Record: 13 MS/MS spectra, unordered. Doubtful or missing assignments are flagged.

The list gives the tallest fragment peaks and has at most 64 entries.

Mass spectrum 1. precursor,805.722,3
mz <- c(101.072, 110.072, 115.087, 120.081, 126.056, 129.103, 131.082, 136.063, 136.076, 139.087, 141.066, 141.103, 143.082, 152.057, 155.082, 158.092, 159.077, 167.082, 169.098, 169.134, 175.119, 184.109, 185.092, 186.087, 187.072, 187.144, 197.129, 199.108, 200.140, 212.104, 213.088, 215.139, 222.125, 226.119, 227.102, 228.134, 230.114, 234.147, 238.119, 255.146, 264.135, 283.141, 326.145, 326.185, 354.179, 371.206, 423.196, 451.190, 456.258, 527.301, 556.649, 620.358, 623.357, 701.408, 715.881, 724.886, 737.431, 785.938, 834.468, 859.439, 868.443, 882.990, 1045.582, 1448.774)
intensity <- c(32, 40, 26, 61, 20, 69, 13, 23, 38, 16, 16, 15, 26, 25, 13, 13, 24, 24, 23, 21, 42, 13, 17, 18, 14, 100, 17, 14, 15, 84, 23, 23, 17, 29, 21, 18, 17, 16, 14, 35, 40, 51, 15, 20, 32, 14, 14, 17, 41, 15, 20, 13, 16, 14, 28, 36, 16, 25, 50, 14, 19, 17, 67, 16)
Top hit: AASAANLDAT(+79.97)PEVNGRPISQHSK via the M+1 peak (prob. 0.70); AAS(+79.97)AANLDATPEVNGRPISQHSK via the M+1 peak (prob. 0.10); anything else (prob. 0.20)
Positional isomers that this scan does not fully resolve.
Species: Neurospora crassa
Fragment matches (best match):
mz,ion
101.072,imm(Q)
110.072,imm(H)
115.087,a2
129.103,y1-H2O
143.082,b2
212.104,b3-H2O
230.114,b3
234.147,y2
283.141,b4-H2O
354.179,b5-H2O
371.206,y3
715.881,y13-H2O^2+
724.886,y13^2+
859.439,y16-H3PO4^2+
1448.774,y13

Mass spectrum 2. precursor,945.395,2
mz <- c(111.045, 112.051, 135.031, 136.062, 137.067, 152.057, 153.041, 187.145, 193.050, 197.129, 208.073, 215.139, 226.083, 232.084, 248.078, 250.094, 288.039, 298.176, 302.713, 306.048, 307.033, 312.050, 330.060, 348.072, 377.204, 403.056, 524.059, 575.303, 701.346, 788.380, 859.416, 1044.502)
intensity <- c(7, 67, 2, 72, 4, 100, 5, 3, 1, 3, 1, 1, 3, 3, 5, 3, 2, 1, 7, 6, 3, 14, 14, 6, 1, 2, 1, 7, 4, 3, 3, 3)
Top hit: LTTSDDNGGAASGS(+79.97)PTTEK via the M+1 peak (prob. 0.80); LTTSDDNGGAAS(+79.97)GSPTTEK via the M+1 peak (prob. 0.05)
Positional isomers that this scan does not fully resolve.
Species: Neurospora crassa
Fragment matches (best match):
mz,ion
187.145,a2
197.129,b2-H2O
215.139,b2
298.176,b3-H2O
377.204,y3
575.303,y5
701.346,y7-H3PO4
788.380,y8-H3PO4
859.416,y9-H3PO4
1044.502,y12-H3PO4

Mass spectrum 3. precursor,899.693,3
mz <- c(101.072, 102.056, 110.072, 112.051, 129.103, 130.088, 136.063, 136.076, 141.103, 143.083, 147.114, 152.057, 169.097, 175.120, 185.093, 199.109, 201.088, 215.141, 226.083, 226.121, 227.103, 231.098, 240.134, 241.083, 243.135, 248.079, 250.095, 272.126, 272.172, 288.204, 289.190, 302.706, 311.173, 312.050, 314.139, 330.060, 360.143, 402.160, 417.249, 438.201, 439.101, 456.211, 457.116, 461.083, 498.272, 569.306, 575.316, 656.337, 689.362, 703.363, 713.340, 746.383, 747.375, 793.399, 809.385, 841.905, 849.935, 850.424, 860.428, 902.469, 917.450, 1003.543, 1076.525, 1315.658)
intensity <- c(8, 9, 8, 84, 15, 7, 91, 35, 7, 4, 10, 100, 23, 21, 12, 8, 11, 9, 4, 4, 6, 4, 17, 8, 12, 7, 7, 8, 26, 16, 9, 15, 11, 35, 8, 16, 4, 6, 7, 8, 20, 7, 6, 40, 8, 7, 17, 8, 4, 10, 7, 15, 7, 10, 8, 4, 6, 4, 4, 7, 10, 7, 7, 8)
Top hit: IEEEGSSAEGSSYGDS(+79.97)NGNGNGTEIR via the M+1 peak (prob. 0.35); IEEEGSSAEGSSY(+79.97)GDSNGNGNGTEIR via the M+1 peak (prob. 0.25); IEEEGSSAEGSS(+79.97)YGDSNGNGNGTEIR via the M+1 peak (prob. 0.10); IEEEGS(+79.97)SAEGSSYGDSNGNGNGTEIR via the M+1 peak (prob. 0.05); anything else (prob. 0.25)
Positional isomers that this scan does not fully resolve.
Fragment matches (best match):
mz,ion
102.056,imm(E)
136.076,imm(Y)
175.120,y1
215.141,a2
243.135,b2
288.204,y2
417.249,y3
575.316,y5
689.362,y6
746.383,y7
860.428,y8
917.450,y9

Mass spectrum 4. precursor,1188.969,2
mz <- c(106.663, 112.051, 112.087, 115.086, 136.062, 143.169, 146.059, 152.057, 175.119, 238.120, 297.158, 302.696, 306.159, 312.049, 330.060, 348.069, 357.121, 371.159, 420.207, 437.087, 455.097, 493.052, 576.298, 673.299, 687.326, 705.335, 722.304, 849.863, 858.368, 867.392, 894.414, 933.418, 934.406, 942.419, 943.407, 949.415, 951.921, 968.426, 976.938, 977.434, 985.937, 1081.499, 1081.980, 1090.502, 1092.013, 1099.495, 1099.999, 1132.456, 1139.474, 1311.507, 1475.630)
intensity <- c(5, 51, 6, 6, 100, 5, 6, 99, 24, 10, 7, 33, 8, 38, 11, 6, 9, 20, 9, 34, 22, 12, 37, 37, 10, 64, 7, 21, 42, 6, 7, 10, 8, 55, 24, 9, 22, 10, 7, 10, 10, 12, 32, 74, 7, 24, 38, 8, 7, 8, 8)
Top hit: LNS(+79.97)PAPGTDGRNS(+79.97)EDEGVNMR via the M+1 peak (prob. 0.95)
Chemical formula: C87H144N30O42P2S
Share of listed intensity explained: 31%
Species: Neurospora crassa
Fragment matches:
mz,ion
112.087,imm(R-NH3)
175.119,y1
297.158,b3-H3PO4
306.159,y2
371.159,int PGTD
420.207,y3
576.298,y5
673.299,y12-H3PO4^2+
687.326,y6-H2O
705.335,y6
722.304,y12^2+
858.368,y16-H3PO4^2+
942.419,y18-H3PO4^2+
949.415,y8
1132.456,y10-H3PO4
1139.474,p-H3PO4^2+

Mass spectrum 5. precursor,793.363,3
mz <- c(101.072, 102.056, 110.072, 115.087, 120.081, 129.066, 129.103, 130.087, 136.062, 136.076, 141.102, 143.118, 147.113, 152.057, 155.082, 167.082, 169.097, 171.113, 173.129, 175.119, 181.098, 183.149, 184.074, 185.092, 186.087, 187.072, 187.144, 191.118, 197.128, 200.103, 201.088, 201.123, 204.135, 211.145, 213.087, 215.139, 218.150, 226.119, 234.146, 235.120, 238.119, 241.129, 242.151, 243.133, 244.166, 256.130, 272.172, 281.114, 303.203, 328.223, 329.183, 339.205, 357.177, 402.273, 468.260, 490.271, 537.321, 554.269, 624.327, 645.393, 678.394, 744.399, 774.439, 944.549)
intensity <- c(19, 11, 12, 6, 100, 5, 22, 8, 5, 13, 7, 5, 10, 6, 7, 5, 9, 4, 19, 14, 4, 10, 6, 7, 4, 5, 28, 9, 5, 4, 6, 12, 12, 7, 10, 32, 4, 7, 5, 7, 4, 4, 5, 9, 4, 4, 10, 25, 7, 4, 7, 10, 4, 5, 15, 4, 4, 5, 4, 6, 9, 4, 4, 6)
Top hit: AFPDVSSDEGEIAEAT(+79.97)PLPHSK via the M+1 peak (prob. 0.40); anything else (prob. 0.60)
Fragment matches:
mz,ion
102.056,imm(E)
110.072,imm(H)
120.081,imm(F)
129.103,y1-H2O
130.087,y1-NH3
147.113,y1
191.118,a2
226.119,y4-NH3^2+
234.146,y2
468.260,y4
678.394,y6

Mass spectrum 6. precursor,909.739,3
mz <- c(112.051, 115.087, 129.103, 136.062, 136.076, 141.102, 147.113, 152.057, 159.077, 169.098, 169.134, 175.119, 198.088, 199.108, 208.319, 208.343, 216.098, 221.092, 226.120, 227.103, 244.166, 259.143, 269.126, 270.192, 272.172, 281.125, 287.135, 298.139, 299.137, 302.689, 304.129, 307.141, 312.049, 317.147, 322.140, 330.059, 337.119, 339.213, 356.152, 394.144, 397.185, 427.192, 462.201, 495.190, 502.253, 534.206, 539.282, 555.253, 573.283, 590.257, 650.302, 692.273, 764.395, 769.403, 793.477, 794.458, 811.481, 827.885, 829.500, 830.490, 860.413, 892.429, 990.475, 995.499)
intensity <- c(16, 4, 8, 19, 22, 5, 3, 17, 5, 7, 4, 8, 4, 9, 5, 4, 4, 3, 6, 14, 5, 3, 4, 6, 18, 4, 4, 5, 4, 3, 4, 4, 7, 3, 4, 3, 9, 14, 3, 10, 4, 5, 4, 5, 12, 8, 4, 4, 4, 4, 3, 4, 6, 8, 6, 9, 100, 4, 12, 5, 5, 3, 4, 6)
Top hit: APLQEPQPEAPS(+79.97)AS(+79.97)PAPEPVAPEEK via the M+1 peak (prob. 0.80); anything else (prob. 0.20)
Fragment matches:
mz,ion
129.103,y1-H2O
141.102,a2
147.113,y1
169.098,b2
502.253,y4
539.282,b5
573.283,y5
764.395,b7
769.403,y7
990.475,b9
995.499,y9

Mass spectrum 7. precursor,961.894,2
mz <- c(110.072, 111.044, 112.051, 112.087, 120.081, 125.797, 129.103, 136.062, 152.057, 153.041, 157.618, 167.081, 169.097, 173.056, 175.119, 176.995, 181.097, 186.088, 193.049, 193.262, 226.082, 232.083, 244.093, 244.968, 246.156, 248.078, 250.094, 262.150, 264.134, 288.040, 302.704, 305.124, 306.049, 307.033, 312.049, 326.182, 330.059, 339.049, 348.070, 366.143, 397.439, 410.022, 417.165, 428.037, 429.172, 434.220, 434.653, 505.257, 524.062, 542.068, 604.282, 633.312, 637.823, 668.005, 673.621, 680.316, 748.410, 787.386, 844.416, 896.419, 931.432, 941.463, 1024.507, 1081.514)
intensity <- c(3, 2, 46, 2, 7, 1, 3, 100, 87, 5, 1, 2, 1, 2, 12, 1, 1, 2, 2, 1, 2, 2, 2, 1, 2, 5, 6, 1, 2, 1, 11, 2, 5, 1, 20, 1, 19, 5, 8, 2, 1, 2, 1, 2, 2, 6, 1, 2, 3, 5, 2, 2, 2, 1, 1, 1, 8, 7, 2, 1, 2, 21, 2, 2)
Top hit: DGANANGGSGT(+79.97)PGPGGAAGMAR (prob. 0.85); DGANANGGS(+79.97)GTPGPGGAAGMAR (prob. 0.05)
Positional isomers that this scan does not fully resolve.
Chemical formula: C71H116N27O32PS
Share of listed intensity explained: 14%
Species: Neurospora crassa
Fragment matches (best match):
mz,ion
112.087,imm(R-NH3)
173.056,b2
175.119,y1
226.082,b3-H2O
244.093,b3
246.156,y2
429.172,b5
434.220,y4
505.257,y5
633.312,y7
787.386,y9
844.416,y10
941.463,y11
1024.507,y12-H3PO4
1081.514,y13-H3PO4

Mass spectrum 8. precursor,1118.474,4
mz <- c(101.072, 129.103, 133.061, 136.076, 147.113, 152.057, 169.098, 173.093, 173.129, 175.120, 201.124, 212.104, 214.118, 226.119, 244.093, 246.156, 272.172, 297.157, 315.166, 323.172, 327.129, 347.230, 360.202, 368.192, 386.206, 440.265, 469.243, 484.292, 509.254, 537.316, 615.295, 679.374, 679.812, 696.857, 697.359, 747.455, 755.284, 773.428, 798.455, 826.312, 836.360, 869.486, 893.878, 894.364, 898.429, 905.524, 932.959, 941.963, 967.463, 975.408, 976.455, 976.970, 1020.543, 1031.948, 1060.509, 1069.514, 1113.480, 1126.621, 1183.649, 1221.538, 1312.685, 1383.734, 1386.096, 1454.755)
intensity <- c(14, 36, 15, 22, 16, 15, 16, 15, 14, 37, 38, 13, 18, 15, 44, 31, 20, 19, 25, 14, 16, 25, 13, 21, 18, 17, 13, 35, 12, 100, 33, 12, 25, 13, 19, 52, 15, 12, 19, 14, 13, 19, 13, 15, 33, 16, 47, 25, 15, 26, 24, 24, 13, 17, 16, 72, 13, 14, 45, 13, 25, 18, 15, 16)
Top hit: GGVTATDIEDQTVDQASNENTYLYDS(+79.97)EDEPDEDRLEEAR via the M+1 peak (prob. 0.90)
Chemical formula: C179H274N49O83P
Share of listed intensity explained: 28%
Species: Neurospora crassa
Fragment matches:
mz,ion
101.072,imm(Q)
136.076,imm(Y)
175.120,y1
214.118,b3
246.156,y2
297.157,b4-H2O
315.166,b4
368.192,b5-H2O
386.206,b5
469.243,b6-H2O
509.254,y8^2+
615.295,y10^2+
679.812,y11^2+
697.359,b8-H2O
773.428,y6
836.360,y14-H3PO4^2+
893.878,y15-H3PO4^2+
975.408,y16-H3PO4^2+
1031.948,y17-H3PO4^2+
1113.480,y18-H3PO4^2+
1386.096,y23-H3PO4^2+

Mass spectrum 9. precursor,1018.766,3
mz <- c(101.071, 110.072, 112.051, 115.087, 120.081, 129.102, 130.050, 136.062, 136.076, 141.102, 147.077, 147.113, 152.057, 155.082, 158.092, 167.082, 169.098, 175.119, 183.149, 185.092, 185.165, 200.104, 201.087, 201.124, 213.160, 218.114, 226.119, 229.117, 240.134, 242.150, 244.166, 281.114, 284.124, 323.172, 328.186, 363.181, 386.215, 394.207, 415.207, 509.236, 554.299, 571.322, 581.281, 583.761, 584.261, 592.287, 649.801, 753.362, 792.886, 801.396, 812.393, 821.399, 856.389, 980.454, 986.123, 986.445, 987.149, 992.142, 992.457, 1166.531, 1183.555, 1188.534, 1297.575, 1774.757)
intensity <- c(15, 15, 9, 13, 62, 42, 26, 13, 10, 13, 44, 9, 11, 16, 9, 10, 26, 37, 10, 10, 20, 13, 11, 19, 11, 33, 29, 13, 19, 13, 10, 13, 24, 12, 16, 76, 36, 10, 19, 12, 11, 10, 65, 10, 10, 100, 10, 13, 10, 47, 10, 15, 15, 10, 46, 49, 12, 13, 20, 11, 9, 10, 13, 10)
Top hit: GGSGRPSPPNGY(+79.97)SAPYMN(+0.98)GGGRPSPPDGMR (prob. 0.60); anything else (prob. 0.40)
Fragment matches:
mz,ion
136.076,imm(Y)
158.092,y1-NH3
175.119,y1
363.181,y3
415.207,b5
581.281,b7-H2O
583.761,y12-NH3^2+
584.261,y12-NH3^2+ isotope
592.287,y12^2+
649.801,y13^2+
856.389,y8
986.123,p-H3PO4^3+
1166.531,y12-NH3
1183.555,y12

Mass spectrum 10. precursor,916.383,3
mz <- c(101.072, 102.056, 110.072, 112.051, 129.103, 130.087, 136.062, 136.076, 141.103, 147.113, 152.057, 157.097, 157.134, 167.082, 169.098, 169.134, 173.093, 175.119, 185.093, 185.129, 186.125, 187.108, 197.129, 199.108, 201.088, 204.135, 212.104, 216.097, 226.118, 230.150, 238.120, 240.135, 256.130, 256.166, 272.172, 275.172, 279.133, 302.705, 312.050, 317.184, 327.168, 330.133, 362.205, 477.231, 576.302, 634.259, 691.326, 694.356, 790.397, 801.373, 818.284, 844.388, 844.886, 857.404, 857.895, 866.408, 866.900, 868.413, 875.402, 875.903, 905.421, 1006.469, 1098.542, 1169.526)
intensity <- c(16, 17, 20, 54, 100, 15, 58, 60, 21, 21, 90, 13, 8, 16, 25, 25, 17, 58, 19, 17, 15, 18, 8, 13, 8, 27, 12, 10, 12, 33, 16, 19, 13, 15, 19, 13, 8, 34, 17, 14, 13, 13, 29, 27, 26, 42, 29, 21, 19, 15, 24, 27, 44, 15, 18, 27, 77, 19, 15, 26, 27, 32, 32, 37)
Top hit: TKSPAAAGES(+79.97)GSES(+79.97)GVYTDVDVDSAGK via the M+2 peak (prob. 0.20); TKSPAAAGESGS(+79.97)ES(+79.97)GVYTDVDVDSAGK via the M+2 peak (prob. 0.15); TKSPAAAGES(+79.97)GS(+79.97)ESGVYTDVDVDSAGK via the M+2 peak (prob. 0.15); TKS(+79.97)PAAAGESGSES(+79.97)GVYTDVDVDSAGK via the M+2 peak (prob. 0.15); anything else (prob. 0.35)
Positional isomers that this scan does not fully resolve.
Fragment matches (best match):
mz,ion
102.056,imm(E)
129.103,y1-H2O
130.087,y1-NH3
136.076,imm(Y)
147.113,y1
173.093,y4-NH3^2+
186.125,y2-H2O
187.108,y2-NH3
199.108,b4-NH3^2+
204.135,y2
216.097,int SAG
230.150,b2
238.120,int SPA-H2O
240.135,int PAA
256.130,int SPA
275.172,y3
317.184,b3
327.168,int SPAA
330.133,int DVD
362.205,y4
477.231,y5
576.302,y6
691.326,y7
790.397,y8
905.421,y9
1006.469,y10
1169.526,y11

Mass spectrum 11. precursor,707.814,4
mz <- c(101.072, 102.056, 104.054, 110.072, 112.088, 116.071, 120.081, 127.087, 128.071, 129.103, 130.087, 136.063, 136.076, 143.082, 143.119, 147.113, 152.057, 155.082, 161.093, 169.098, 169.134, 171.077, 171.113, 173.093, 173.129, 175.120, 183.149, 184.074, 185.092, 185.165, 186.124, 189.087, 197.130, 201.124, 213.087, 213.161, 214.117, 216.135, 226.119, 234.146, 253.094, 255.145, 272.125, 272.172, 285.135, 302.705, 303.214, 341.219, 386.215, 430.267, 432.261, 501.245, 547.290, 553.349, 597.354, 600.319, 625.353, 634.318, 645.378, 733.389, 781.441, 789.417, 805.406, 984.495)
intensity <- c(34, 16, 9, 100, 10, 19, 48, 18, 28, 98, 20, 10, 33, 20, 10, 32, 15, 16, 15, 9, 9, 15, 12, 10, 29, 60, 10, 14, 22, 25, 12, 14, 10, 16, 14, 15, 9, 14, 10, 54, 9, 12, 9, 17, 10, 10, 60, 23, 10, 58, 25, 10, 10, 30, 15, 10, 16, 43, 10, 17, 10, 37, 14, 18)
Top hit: MFHDEPAKRSNEDDVAT(+79.97)AVSDSAVR via the M+1 peak (prob. 0.40); MFHDEPAKRS(+79.97)NEDDVATAVSDSAVR via the M+1 peak (prob. 0.20); anything else (prob. 0.40)
Positional isomers that this scan does not fully resolve.
Fragment matches (best match):
mz,ion
102.056,imm(E)
104.054,imm(M)
110.072,imm(H)
112.088,imm(R-NH3)
120.081,imm(F)
175.120,y1
432.261,y4
547.290,y5
634.318,y6
733.389,y7

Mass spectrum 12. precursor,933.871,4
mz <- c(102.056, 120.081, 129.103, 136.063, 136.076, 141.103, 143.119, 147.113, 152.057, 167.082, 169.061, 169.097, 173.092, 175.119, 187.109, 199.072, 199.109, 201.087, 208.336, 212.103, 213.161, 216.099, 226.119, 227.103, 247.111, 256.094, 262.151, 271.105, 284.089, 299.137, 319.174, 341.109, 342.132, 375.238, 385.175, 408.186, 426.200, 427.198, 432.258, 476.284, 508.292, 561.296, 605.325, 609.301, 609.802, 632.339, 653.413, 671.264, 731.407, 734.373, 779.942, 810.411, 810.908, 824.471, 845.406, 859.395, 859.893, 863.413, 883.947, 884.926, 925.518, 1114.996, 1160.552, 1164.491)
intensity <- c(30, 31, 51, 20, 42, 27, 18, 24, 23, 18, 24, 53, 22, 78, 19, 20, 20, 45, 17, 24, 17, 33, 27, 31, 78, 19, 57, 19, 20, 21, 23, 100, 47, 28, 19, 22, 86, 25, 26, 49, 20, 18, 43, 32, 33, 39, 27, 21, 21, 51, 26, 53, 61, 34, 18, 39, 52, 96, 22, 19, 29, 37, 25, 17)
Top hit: EAAEGSGS(+79.97)PEDVDNDNENENNGDITDVEEETLSR via the M+2 peak (prob. 0.25); EAAEGSGSPEDVDNDNENENNGDIT(+79.97)DVEEETLSR via the M+2 peak (prob. 0.25); EAAEGSGSPEDVDNDNENENN(+0.98)GDIT(+79.97)DVEEETLSR via the M+1 peak (prob. 0.20); EAAEGS(+79.97)GSPEDVDNDNENENNGDITDVEEETLSR via the M+2 peak (prob. 0.05); anything else (prob. 0.25)
Fragment matches (best match):
mz,ion
102.056,a1
173.092,a2
175.119,y1
201.087,b2
262.151,y2
342.132,int PED
375.238,y3
476.284,y4
605.325,y5
671.264,b8-H3PO4
734.373,y6
845.406,y7-H2O
863.413,y7
1160.552,y10-H2O

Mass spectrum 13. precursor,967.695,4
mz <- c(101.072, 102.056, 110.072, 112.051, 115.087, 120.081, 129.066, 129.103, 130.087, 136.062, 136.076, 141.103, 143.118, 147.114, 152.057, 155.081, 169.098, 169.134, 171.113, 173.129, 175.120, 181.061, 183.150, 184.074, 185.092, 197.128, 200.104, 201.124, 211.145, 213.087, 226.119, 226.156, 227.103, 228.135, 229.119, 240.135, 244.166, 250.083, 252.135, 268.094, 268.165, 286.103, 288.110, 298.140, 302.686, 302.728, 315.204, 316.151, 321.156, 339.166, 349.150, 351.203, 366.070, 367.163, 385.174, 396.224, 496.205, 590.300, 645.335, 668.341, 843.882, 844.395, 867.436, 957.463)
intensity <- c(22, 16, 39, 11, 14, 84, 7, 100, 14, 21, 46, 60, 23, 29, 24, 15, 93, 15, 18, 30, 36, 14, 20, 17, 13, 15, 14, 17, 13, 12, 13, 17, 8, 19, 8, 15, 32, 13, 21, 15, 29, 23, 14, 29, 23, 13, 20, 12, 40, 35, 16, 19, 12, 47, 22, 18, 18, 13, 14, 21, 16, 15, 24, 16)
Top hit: ESS(+79.97)VEPAVQATEDLTISDVKPSTEVTDKDM(+15.99)HDAPK via the M+2 peak (prob. 0.35); ES(+79.97)SVEPAVQATEDLTISDVKPSTEVTDKDM(+15.99)HDAPK via the M+2 peak (prob. 0.20); anything else (prob. 0.45)
Positional isomers that this scan does not fully resolve.
Fragment matches (best match):
mz,ion
101.072,imm(Q)
102.056,a1
110.072,imm(H)
129.103,y1-H2O
130.087,y1-NH3
147.114,y1
226.156,y2-H2O
244.166,y2
286.103,b3-H3PO4
315.204,y3
349.150,y6-NH3^2+
366.070,b3-H2O
385.174,b4-H3PO4
843.882,y15^2+
957.463,y8

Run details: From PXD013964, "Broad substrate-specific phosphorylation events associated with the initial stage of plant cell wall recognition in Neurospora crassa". Derived from Neurospora crassa. The proteins had been digested by trypsin. MS used: Q Exactive.